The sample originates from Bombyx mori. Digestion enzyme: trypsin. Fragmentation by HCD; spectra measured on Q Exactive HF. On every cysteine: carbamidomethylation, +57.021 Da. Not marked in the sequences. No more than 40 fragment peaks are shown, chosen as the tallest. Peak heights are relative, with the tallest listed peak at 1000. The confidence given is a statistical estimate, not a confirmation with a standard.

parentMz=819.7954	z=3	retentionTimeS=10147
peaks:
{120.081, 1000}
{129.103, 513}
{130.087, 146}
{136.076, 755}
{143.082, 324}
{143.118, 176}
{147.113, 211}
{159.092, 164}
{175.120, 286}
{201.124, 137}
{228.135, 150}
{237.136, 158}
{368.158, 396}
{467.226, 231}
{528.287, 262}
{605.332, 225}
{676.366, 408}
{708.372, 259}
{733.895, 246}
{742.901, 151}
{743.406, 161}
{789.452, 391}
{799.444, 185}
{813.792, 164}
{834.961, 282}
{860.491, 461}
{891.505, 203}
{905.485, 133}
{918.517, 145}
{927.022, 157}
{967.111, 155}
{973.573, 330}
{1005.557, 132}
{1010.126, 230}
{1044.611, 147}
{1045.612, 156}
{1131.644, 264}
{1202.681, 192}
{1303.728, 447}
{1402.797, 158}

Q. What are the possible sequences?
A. TEHVLQPLHVTASALALATETVR
P(correct): 0.99

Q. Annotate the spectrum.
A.
ion	m/z
y8	860.49
y13	1303.73
y6	676.37
b3	368.16
y7	789.45
y9	973.57
y1	175.12
b16++	834.96
y11	1131.64
b9++	528.29
b6	708.37
b14-H2O++	733.90
b4	467.23
y5	605.33
b17++	891.51
y12	1202.68
b15++	799.44
precursor-H2O+++	813.79
b14++ M+1	743.41
internal HV	237.14
y14	1402.80
b18++	927.02
y20++	1045.61
b14++	742.90
y10	1044.61
b8	918.52
internal VT	201.12

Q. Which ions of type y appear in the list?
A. y1, y5, y6, y7, y8, y9, y10, y11, y12, y13, y14 and y20.

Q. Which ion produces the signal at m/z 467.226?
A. Peak at m/z 467.226, assigned b4: the first 4 residues (TEHV), charge 1+.

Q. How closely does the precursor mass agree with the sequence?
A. Expected m/z 819.7869; deviation +10.4 ppm.